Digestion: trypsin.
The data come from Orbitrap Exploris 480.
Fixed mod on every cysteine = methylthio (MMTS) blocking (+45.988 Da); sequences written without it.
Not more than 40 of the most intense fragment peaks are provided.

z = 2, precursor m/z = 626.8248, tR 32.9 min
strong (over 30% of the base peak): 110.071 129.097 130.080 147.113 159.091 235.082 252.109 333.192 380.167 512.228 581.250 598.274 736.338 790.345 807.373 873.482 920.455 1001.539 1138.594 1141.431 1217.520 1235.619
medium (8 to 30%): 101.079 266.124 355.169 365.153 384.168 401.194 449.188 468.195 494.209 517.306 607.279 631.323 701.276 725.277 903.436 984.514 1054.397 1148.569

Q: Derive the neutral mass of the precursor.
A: It comes to 1251.635 Da, via (m/z − 1.00728) × 2.

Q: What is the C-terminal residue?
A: Lysine (K).

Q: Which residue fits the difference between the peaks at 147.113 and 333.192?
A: The gap amounts to 186.079; the matching residue is tryptophan (W) at residue mass 186.079.

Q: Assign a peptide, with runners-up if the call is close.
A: NHQNIEAIWK
Probability: 0.99

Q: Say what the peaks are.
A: 147.113: y1+ +K; 333.192: y2+ +W; 873.482: y7+; 1001.539: y8+ +Q; 1138.594: y9+ +H; 252.109: b2+ +NH; 380.167: b3+ +Q; 494.209: b4+ +N; 736.338: b6+ +IE; 807.373: b7+ +A; 920.455: b8+ +I; 984.514: y8-NH3+; 235.082: b2-NH3+; 790.345: b7-NH3+; 903.436: b8-NH3+; 266.124: internal-HQ; 110.071: imm H; 159.091: imm W

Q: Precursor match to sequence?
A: We calculate m/z 626.8253, so the error is -0.8 ppm.

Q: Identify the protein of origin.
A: Vitellogenin (EOD39_12989, A0A662YPP2, Acipenser ruthenus), residues 340 to 349.

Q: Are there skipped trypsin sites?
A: Missed cleavages: none.

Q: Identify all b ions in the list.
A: b2, b3, b4, b6, b7 and b8.